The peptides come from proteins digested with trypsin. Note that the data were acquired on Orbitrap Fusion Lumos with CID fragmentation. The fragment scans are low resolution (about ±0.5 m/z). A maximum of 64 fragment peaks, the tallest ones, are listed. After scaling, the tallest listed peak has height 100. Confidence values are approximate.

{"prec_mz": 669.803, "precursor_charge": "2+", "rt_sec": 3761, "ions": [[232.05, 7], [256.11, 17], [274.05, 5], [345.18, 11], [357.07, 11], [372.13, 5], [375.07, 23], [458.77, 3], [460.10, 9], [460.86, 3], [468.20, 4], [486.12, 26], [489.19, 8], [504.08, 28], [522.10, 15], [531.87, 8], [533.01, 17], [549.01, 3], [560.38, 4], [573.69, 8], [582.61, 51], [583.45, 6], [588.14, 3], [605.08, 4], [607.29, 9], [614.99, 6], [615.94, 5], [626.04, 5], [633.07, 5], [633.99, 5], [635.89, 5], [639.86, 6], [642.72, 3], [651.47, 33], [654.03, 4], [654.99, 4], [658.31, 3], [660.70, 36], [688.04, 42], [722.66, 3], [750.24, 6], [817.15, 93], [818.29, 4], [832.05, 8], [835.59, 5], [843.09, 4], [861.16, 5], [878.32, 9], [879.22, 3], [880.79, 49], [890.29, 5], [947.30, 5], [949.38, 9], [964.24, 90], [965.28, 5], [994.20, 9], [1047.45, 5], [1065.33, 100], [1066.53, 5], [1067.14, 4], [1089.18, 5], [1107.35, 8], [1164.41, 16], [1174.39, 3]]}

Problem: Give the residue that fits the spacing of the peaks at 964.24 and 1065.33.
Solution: With a residue mass of 101.05, threonine (T) matches the gap of 101.09.

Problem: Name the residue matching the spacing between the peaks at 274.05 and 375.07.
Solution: The step is 101.02; threonine (T) has residue mass 101.05 and matches it.

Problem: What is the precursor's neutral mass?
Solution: Multiplying (m/z − 1.00728) by 2 gives a neutral mass of 1337.591 Da.

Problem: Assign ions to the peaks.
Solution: y2 232.05, b3-H2O 256.11, b3 274.05, y3 345.18, b4-H2O 357.07, b4 375.07, y4 460.10, b5-H2O 504.08, b5 522.10, y8 2+ 533.01, y9-H2O 2+ 573.69, y9 2+ 582.61, b6-H2O 633.07, parent-H2O 2+ 660.70, y5 688.04, y6 817.15, y6 M+1 818.29, b7-H2O 861.16, y7-NH3 947.30, y7 964.24, y7 M+1 965.28, b8 994.20, y8-H2O 1047.45, y8 1065.33, y8 M+1 1066.53, b9-H2O 1089.18, b9 1107.35, y9 or b10 1164.41

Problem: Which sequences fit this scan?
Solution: SSVTFEC(nem)DLGR (0.99)

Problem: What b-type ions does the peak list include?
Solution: b3, b4, b5, b8 and b9.

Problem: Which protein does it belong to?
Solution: Polymeric immunoglobulin receptor (Pigr, O70570), residues 251 to 261.